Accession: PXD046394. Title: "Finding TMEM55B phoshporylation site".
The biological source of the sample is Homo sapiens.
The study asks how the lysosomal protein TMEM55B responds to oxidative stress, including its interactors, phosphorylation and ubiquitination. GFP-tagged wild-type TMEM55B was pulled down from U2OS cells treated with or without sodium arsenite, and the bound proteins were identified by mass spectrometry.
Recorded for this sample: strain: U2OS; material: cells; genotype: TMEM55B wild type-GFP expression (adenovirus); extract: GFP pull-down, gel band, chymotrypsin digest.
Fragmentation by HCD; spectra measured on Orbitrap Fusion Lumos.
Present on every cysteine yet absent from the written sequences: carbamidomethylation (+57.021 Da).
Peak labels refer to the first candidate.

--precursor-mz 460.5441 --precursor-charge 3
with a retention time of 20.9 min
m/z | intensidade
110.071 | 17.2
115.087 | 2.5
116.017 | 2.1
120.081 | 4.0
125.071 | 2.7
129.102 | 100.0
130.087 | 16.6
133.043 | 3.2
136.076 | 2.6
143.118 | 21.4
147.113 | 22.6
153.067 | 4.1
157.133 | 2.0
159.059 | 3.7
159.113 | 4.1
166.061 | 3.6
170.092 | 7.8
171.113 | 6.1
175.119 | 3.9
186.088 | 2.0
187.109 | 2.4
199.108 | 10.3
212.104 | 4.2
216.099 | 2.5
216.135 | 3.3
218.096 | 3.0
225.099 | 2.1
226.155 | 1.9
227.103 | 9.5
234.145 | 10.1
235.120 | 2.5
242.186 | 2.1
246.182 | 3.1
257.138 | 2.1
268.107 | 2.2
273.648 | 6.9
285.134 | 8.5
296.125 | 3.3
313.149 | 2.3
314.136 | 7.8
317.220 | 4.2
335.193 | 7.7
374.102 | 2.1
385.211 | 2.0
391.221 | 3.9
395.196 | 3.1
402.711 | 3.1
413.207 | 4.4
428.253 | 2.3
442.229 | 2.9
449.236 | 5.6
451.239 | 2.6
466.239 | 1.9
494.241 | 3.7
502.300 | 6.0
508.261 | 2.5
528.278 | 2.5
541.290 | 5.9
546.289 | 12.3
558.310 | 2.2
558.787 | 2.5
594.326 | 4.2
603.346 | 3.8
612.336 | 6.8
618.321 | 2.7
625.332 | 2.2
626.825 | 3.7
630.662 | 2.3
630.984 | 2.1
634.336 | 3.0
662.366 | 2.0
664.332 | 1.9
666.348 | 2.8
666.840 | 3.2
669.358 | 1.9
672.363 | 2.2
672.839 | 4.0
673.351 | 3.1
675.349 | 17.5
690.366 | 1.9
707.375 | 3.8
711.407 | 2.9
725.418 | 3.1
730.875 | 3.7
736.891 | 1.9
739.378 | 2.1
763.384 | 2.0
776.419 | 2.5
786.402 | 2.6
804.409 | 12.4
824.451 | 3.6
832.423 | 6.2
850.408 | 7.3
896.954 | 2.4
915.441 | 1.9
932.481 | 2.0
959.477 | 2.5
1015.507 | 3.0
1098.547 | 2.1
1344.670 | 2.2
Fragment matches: y1 147.113, y2 246.182, y3 317.220, y3++ 159.113, y5 502.300, y6 603.346, y7 763.384, y8 850.408, y9++ 494.241, y1-H2O 129.102, y1-NH3 130.087, y4-NH3 428.253, a2 218.096, immonium H 110.071, immonium F 120.081, immonium C(cam) 133.043
Leading candidate: NMFHSCTGQAVK
Conf.: 99%
Chemical formula: C57H90N18O18S2 | Calculated monoisotopic mass: 1378.6122 Da | Explained intensity: 37% | Bond coverage: 8 of 11 | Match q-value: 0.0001 | Organism: Homo sapiens | Observed mass: 1378.610 Da | Order taken from the database: N1-F3, G8-Q9
Apparently also in the isolation window: LGIKPESVQPHRPTTNPNTSK (5+, m/z 461.05): b2 171.113, y2 234.145, y3 335.193, y4 449.236, y5 546.289, b7 725.418, y9 959.477